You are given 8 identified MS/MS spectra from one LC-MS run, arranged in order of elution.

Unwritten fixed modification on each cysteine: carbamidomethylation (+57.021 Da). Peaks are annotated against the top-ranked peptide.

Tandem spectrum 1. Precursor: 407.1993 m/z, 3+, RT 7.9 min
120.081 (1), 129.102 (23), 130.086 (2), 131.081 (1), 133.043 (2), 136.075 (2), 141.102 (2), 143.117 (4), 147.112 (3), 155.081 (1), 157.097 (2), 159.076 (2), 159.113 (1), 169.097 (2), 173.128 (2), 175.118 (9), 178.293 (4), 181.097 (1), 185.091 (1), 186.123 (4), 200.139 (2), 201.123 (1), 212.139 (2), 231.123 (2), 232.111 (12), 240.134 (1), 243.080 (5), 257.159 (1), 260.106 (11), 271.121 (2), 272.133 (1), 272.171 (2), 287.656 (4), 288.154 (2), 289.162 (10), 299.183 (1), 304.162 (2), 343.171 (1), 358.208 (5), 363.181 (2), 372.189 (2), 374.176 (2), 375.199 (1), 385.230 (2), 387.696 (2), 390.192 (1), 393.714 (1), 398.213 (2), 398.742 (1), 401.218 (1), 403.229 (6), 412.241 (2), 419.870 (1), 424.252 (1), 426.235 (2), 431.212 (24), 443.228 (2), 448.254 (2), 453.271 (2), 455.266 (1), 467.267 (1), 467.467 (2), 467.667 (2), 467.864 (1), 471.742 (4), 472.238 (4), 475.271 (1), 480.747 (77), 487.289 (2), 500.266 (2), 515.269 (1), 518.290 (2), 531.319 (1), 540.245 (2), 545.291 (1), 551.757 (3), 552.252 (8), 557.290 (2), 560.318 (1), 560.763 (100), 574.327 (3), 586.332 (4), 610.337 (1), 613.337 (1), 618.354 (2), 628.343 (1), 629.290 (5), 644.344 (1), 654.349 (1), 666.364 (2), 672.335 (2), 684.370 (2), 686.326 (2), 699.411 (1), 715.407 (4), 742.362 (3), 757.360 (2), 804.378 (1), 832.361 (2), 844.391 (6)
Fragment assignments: y_1 +R = 175.118, y_2 +N = 289.162, y_4++ +RE = 287.656, y_6++ +AE = 387.696, y_7++ +S = 431.212, y_8++ +V = 480.747, y_9++ +C = 560.763, y_9+++ = 374.176, b_2 +VC = 260.106, y_2-NH3 = 272.133, y_5-NH3 = 686.326, y_5-H2O++ = 343.171, y_6-NH3 = 757.360, y_7-NH3 = 844.391, y_8-H2O++ = 471.742, y_8-NH3++ = 472.238, y_9-H2O++ = 551.757, y_9-NH3++ = 552.252, a_2 = 232.111, int SA-CO = 131.081, int SA = 159.076, immonium C(cam) = 133.043
ID: VCVSAERENR
Posterior probability: 99%
Chemical formula: C47H82N18O18S
Theoretical neutral mass: 1218.5775 Da
Protein's organism: Mus musculus

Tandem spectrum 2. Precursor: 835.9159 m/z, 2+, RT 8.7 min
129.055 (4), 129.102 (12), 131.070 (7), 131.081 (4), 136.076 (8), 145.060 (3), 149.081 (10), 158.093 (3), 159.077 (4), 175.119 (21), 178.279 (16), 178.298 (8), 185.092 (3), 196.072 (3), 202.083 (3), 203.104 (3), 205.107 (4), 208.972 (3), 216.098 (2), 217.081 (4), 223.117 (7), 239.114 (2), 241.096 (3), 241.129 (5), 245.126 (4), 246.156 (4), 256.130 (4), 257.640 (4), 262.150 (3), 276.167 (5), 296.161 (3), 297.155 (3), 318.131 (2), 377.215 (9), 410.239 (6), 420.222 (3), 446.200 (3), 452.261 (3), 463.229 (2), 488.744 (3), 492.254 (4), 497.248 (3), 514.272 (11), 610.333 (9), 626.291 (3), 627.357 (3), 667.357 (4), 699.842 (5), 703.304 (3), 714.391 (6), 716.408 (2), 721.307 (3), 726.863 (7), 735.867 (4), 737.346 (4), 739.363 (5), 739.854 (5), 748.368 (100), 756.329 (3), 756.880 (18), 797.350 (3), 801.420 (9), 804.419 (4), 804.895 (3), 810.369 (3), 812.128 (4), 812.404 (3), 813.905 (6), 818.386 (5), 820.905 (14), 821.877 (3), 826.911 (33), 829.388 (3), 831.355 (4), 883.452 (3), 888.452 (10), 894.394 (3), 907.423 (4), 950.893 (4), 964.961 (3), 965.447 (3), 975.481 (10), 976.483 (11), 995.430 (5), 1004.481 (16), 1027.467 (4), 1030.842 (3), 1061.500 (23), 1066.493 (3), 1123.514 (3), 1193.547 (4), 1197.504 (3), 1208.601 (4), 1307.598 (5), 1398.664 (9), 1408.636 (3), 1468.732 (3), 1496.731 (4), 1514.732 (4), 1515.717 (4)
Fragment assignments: y_1 +R = 175.119, y_2 +S = 262.150, y_5 +GGS = 463.229, y_6 +Y = 626.291, y_8 +PS = 810.369, y_9 +P = 907.423, y_10 +P = 1004.481, y_11 +G = 1061.500, y_15++ = 756.880, b_2 +SA = 159.077, b_3 +P = 256.130, b_6 +PTR = 610.333, b_7 +G = 667.357, b_12 = 1208.601, b_16 = 1496.731, y_1-NH3 = 158.093, y_2-NH3 = 245.126, y_5-NH3 = 446.200, y_14-NH3 = 1398.664, y_14-NH3++ = 699.842, y_15-NH3++ = 748.368, b_11-H2O++ = 514.272, b_16-H2O++ = 739.854, a_2 = 131.081, precursor-H2O++ = 826.911, int GS = 145.060, int PS = 185.092, int GGS = 202.083, int PPT = 296.161, int PPTR = 452.261, immonium Y = 136.076
ID: SAPPTRGPPPSYGGSSR
Posterior probability: 99%
Chemical formula: C71H111N23O24
Theoretical neutral mass: 1669.8172 Da

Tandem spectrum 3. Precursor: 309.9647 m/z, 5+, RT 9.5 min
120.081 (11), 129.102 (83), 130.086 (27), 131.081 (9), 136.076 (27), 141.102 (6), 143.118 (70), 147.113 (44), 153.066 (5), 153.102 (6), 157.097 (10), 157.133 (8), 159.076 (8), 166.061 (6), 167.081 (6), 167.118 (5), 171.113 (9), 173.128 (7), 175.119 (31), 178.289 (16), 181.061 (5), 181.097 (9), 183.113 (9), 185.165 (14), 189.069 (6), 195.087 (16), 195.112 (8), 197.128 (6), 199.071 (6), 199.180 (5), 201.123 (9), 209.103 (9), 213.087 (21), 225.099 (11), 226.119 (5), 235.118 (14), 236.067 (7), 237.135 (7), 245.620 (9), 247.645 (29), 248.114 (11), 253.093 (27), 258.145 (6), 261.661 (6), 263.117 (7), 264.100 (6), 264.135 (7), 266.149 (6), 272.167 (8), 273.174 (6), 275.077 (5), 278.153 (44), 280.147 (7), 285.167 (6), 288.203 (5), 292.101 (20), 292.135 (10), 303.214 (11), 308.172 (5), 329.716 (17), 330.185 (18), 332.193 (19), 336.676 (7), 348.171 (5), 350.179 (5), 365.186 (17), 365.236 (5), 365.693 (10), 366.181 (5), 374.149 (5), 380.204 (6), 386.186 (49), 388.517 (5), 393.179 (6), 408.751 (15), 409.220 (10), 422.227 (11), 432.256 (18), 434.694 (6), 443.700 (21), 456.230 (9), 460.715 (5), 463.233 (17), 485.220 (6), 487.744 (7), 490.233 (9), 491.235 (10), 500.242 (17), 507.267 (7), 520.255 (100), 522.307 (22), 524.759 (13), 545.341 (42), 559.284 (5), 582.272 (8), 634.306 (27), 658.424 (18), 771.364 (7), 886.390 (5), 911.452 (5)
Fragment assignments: y_1 +K = 147.113, y_2 +M = 278.153, y_3 +D = 393.179, y_4 +P = 490.233, y_4++ = 245.620, y_8 = 911.452, y_8++ = 456.230, y_9++ +H = 524.759, y_9+++ = 350.179, y_10++ +D = 582.272, y_10+++ = 388.517, b_2 +GL = 171.113, y_1-H2O = 129.102, y_1-NH3 = 130.086, b_2-H2O = 153.102, a_2 = 143.118
ID: GLVLDHGARHPDMK
Posterior probability: 99%
Chemical formula: C66H108N22O19S
Theoretical neutral mass: 1544.7882 Da
Protein's organism: Mus musculus

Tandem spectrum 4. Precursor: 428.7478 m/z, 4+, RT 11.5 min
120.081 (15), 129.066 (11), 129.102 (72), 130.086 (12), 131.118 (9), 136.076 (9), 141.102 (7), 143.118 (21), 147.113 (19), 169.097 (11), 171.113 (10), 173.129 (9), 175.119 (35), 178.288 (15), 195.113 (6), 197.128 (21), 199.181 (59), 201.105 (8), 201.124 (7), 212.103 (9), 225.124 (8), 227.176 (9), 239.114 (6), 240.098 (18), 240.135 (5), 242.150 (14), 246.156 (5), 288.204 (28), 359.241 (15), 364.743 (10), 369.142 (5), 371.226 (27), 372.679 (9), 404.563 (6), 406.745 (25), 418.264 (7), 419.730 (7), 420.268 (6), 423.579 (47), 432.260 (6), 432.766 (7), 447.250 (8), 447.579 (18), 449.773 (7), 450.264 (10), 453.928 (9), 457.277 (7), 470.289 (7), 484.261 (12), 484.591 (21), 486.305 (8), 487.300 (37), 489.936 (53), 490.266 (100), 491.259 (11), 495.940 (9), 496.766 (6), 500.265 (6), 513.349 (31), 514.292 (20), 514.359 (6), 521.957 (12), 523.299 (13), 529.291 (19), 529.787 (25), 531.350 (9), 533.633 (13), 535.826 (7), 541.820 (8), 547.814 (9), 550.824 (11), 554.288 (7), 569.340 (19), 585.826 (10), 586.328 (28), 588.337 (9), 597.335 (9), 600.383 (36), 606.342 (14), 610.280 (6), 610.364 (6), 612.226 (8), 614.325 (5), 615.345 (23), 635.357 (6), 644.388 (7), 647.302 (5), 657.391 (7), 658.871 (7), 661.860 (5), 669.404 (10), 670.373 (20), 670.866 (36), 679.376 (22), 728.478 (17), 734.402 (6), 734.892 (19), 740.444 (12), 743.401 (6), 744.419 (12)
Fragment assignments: y_1 +R = 175.119, y_2 +A = 246.156, y_3 +L = 359.241, y_4 +Q = 487.300, y_5 +I = 600.383, y_6 +K = 728.478, y_6++ = 364.743, y_8++ +DK = 486.305, y_9++ +E = 550.824, y_10++ +E = 615.345, y_11++ +Q = 679.376, y_12++ +Q = 743.401, y_12+++ = 495.940, y_13+++ +L = 533.633, b_2 +LL = 227.176, y_9-H2O++ = 541.820, y_10-H2O++ = 606.342, y_11-H2O++ = 670.373, y_11-NH3++ = 670.866, y_12-H2O++ = 734.402, y_12-NH3++ = 734.892, a_2 = 199.181
ID: LLQQEEDKKIQLAR
Posterior probability: 99%
Chemical formula: C74H130N22O24
Theoretical neutral mass: 1710.9628 Da
Protein's organism: Mus musculus

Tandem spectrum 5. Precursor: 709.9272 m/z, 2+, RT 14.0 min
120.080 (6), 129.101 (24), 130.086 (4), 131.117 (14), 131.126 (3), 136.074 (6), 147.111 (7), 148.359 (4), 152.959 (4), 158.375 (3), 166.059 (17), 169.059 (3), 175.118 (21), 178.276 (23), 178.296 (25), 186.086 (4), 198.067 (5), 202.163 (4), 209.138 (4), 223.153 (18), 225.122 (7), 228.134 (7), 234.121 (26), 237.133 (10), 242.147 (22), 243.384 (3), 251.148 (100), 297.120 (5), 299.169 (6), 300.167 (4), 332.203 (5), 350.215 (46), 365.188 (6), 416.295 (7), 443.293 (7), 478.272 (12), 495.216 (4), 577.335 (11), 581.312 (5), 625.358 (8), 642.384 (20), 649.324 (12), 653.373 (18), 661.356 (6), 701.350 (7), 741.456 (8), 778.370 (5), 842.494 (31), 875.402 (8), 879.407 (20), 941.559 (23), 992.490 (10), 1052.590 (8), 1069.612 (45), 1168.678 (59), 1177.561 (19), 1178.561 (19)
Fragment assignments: y_1 +R = 175.118, y_3 +KI = 416.295, y_5 +PE = 642.384, y_6 +V = 741.456, y_7 +T = 842.494, y_8 +V = 941.559, y_9 +Q = 1069.612, y_10 +V = 1168.678, y_11++ +H = 653.373, b_2 +LH = 251.148, b_3 +V = 350.215, b_4 +Q = 478.272, b_5 +V = 577.335, y_5-NH3 = 625.358, y_9-NH3 = 1052.590, b_3-H2O = 332.203, b_6-NH3 = 661.356, a_2 = 223.153, int HVQ = 365.188
ID: LHVQVTVPEKIR
Posterior probability: 99%
Chemical formula: C64H111N19O17
Theoretical neutral mass: 1417.8405 Da
Protein's organism: Mus musculus

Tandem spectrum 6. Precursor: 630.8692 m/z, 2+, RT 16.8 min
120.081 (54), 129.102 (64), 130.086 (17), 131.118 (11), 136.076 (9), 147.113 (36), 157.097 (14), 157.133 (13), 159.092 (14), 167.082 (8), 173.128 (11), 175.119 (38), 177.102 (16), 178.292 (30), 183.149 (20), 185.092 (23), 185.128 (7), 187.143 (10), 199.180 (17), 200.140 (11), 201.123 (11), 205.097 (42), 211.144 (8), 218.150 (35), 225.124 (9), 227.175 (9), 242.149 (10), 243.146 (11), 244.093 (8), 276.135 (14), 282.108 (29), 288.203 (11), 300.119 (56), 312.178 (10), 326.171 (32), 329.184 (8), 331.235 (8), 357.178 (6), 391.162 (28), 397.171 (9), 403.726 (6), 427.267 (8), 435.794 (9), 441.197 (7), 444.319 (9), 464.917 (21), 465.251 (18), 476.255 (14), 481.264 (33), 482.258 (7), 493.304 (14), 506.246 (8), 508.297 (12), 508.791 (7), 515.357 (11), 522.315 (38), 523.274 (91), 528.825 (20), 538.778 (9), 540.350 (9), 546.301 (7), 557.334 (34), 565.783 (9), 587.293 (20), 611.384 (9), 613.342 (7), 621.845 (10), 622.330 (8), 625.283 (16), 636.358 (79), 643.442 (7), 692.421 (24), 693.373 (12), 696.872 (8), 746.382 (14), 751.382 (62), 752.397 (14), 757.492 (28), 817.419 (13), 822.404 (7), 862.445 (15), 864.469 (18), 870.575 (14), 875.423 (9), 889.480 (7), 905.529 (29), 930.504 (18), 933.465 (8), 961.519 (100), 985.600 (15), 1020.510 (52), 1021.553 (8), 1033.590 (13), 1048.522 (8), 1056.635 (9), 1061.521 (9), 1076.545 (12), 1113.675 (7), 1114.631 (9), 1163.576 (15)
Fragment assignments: y_1 +K = 147.113, y_2 +A = 218.150, y_3 +L = 331.235, y_4 +L = 444.319, y_5 +A = 515.357, y_6 +K = 643.442, y_7 +N = 757.492, y_8 +I = 870.575, y_8++ = 435.794, y_9 +D = 985.600, y_9++ = 493.304, y_10 +A = 1056.635, y_10++ = 528.825, y_11 +G = 1113.675, y_11++ = 557.334, b_2 +FG = 205.097, b_3 +A = 276.135, b_4 +D = 391.162, b_7 +INK = 746.382, b_8 +A = 817.419, b_9 +L = 930.504, b_11 +LA = 1114.631, y_1-H2O = 129.102, y_1-NH3 = 130.086, y_2-H2O = 200.140, y_2-NH3 = 201.123, a_2 = 177.102, int GAD = 244.093, int GADI = 357.178, int INKA = 427.267, immonium F = 120.081
ID: FGADINKALLAK
Posterior probability: 99%
Chemical formula: C58H97N15O16
Theoretical neutral mass: 1259.7238 Da
Protein's organism: Mus musculus
Likely interfering peptide: LQSAGSELFGPR [z=2] - y_1 = 175.119, b_2 = 242.149, b_3 = 329.184, y_8 = 862.445, b_9 = 933.465, y_10 = 1020.510

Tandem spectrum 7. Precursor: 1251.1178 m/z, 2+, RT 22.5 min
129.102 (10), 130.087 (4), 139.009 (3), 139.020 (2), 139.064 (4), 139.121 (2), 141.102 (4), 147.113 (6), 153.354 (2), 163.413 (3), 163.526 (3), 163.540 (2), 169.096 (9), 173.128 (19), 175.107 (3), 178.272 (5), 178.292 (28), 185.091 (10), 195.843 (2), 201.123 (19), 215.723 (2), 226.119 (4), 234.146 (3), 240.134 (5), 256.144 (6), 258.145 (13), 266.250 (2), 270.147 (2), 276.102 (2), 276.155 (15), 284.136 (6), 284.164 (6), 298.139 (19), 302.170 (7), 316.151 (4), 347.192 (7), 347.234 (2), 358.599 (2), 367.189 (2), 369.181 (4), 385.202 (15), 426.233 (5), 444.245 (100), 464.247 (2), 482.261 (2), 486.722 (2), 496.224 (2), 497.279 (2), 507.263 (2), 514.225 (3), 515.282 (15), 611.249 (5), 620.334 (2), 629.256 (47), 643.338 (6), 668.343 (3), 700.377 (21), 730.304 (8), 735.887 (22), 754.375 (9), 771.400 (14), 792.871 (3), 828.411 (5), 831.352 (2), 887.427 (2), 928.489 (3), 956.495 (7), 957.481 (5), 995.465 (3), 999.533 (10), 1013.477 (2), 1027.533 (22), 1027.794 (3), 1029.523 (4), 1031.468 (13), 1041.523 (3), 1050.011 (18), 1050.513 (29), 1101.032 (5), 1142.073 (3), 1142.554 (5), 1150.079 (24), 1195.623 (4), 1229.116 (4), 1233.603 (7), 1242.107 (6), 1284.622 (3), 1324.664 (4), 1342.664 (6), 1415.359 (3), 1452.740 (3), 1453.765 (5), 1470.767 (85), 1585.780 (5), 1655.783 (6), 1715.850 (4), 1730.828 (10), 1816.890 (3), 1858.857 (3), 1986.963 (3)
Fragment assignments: y_1 +K = 147.113, y_2 +E = 276.155, y_3 +A = 347.192, y_4 +P = 444.245, y_5 +A = 515.282, y_7 +GA = 643.338, y_8 +Q = 771.400, y_14 = 1470.767, y_14++ = 735.887, y_19++ = 1050.011, b_2 +TV = 201.123, b_3 +T = 302.170, b_9 = 1031.468, b_11 +PR = 1284.622, b_15 = 1730.828, b_18 +QGA = 1986.963, y_1-H2O = 129.102, y_1-NH3 = 130.087, y_2-H2O = 258.145, y_4-H2O = 426.233, y_8-NH3 = 754.375, y_21-NH3++ = 1142.554, b_3-H2O = 284.164, b_5-H2O = 482.261, b_6-H2O = 668.343, a_2 = 173.128, precursor-H2O++ = 1242.107, int AP-CO = 141.102, int AP = 169.096, int AAP = 240.134, int PAE = 298.139, int PWTED = 629.256, int PRLFAD = 700.377, y_19++ 13C = 1050.513
ID: TVTTPWTEDPRLFADQGAAPAEK
Posterior probability: 99%
Chemical formula: C111H169N29O37
Theoretical neutral mass: 2500.2234 Da
Protein's organism: Mus musculus

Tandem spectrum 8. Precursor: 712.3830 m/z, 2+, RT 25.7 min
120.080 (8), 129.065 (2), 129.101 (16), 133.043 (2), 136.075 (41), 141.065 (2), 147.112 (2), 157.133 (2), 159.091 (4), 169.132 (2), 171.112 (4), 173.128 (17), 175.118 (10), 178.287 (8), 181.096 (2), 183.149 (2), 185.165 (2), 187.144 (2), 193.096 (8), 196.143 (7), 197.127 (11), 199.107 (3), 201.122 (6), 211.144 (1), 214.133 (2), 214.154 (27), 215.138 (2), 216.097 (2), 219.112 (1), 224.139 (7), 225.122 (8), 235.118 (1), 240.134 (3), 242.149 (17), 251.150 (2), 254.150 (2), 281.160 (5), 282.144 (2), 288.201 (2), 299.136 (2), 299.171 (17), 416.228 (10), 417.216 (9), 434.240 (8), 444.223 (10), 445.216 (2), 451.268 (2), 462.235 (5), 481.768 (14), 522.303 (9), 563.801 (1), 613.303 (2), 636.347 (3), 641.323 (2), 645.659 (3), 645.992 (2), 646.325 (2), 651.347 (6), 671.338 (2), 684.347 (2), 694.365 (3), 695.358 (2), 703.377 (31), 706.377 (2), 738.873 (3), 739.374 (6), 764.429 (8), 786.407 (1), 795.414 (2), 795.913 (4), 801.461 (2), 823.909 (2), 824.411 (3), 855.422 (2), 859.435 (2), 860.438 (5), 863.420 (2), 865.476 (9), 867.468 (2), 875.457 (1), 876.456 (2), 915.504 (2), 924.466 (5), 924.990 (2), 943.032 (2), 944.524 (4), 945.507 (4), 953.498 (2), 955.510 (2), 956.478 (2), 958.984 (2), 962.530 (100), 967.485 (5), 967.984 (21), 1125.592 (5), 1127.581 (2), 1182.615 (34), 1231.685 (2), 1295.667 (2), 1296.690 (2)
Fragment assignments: y_1 +R = 175.118, y_2 +L = 288.201, y_3 +Y = 451.268, y_4 +A = 522.303, y_5 +E = 651.347, y_6 +L = 764.429, y_7 +T = 865.476, y_8 +P = 962.530, y_8++ = 481.768, y_9 +Y = 1125.592, y_10 +G = 1182.615, b_2 +QL = 242.149, b_3 +G = 299.171, b_4 +Y = 462.235, y_3-NH3 = 434.240, y_8-H2O = 944.524, y_8-NH3 = 945.507, b_2-H2O = 224.139, b_2-NH3 = 225.122, b_3-H2O = 281.160, b_3-NH3 = 282.144, b_4-H2O = 444.223, b_9-NH3 = 956.478, a_2 = 214.154, precursor-H2O++ = 703.377, int LG = 171.112, int PT-H2O = 181.096, int TL-CO = 187.144, int TL-H2O = 197.127, int PT = 199.107, int TL = 215.138, immonium Y = 136.075
ID: QLGYPTLEAYLR
Posterior probability: 99%
Chemical formula: C66H102N16O19
Theoretical neutral mass: 1422.7507 Da
Protein's organism: Mus musculus

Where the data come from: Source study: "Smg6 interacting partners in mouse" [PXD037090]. organism=Mus musculus. The study asks how the NMD endonuclease SMG6 acts in male germ cells and whether it links to the chromatoid body and the piRNA pathway. Testis lysates from adult mice were immunoprecipitated with anti-SMG6, anti-SMG7 or rabbit IgG control, and the bound proteins were identified by mass spectrometry. Adult mouse testis lysate in nondenaturing buffer; IP with anti-SMG6, anti-SMG7 or rabbit IgG on Dynabeads Protein G; washed; nanoLC (C18, 30 min gradient) Orbitrap MS with HCD data-dependent acquisition. Digestion protease: trypsin. Spectra were recorded on LTQ Orbitrap Elite using HCD fragmentation.